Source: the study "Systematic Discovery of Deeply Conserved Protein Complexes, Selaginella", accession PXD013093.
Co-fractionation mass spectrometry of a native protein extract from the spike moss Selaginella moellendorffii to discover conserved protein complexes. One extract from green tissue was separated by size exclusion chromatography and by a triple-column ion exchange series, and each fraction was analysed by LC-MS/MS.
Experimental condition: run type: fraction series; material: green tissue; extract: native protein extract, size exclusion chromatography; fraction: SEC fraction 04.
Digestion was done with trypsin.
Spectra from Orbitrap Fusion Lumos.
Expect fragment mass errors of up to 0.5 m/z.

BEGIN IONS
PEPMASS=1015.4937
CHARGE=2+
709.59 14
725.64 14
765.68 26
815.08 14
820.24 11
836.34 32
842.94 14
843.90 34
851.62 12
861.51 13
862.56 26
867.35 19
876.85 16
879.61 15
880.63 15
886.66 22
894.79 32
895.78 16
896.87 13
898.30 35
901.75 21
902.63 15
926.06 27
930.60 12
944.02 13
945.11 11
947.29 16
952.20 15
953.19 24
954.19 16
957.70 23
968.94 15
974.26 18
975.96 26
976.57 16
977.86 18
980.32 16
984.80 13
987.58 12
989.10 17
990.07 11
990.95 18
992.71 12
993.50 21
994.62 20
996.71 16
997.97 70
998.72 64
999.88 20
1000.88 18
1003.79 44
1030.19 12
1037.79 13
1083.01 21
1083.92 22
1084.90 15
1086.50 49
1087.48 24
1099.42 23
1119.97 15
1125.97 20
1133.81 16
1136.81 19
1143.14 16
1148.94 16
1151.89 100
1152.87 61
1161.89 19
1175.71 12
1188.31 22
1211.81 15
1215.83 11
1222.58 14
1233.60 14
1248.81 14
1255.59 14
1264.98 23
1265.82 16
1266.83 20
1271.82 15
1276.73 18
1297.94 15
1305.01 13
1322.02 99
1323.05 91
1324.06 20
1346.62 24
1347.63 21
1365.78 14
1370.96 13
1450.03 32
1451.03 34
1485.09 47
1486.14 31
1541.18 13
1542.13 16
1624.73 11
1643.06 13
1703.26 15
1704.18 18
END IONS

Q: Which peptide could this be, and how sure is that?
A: EETWYGIEQEYTLLQK, probability 99%

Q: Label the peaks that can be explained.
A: 1151.89 (y9) | 1322.02 (y11) | 1323.05 (y11 13C) | 1152.87 (y9 13C) | 1485.09 (y12) | 836.34 (y13(2+)) | 894.79 (y7) | 1486.14 (y12 13C) | 765.68 (y6) | 1264.98 (y10) | 886.66 (y14(2+)) | 1136.81 (b9) | 895.78 (y7 13C) | 1133.81 (y9-H2O) | 879.61 (b7) | 709.59 (b5) | 1643.06 (b13) | 851.62 (a7)

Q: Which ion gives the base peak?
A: m/z 1151.89 corresponds to y9, i.e. the last 9 residues (EQEYTLLQK), charge 1+.

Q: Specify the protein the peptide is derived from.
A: Glutamine synthetase (SELMODRAFT_82032, D8R0E7), residues 122 to 137 (other genes whose proteins hold it: 1).